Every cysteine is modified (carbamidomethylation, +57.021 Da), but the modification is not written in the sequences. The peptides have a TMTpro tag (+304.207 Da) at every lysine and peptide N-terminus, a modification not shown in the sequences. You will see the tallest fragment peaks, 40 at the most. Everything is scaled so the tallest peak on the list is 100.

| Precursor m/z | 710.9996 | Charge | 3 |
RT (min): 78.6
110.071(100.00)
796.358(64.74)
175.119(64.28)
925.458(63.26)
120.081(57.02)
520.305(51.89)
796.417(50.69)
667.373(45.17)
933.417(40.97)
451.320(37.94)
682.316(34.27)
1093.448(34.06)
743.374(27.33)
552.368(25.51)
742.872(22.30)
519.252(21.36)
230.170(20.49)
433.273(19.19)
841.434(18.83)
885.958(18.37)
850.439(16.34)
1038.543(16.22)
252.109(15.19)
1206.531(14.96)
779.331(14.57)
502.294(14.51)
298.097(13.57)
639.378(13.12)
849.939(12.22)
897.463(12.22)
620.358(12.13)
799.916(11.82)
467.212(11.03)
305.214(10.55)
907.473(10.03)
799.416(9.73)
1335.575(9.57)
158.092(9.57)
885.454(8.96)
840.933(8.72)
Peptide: GASFEELCHNYTQDR
Confidence: 99%
Mods: only the fixed ones
Formula: C84[13C]7H136N24[15N]2O31S
Calculated monoisotopic mass: 2129.9761 Da
Explained intensity: 75%
Bonds covered: 11 of 14
Species: Homo sapiens
Neutral mass: 2129.977 Da
Stretches of unproven order: G1-A2, T12-D14
Labelled peaks:
immonium H	110.071
immonium F	120.081
y1-NH3	158.092
y1	175.119
internal-HN	252.109
internal-CH	298.097
cleaved tag	305.214
b2	433.273
y7++	467.212
b3-H2O	502.294
y4	519.252
b3	520.305
a4	639.378
b4	667.373
y5	682.316
y6-NH3	779.331
y6	796.358
b5	796.417
a6	897.463
b6	925.458
y7	933.417
b7	1038.543
y8	1093.448
y9	1206.531
y10	1335.575

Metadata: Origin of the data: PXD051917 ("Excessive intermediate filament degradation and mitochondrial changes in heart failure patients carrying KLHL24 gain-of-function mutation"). Organism: Homo sapiens. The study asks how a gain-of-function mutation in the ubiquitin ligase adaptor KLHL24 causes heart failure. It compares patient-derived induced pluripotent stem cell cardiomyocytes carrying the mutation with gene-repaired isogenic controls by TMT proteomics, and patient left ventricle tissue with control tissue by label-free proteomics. Protease used: trypsin. Measured on Orbitrap Exploris 480 (HCD).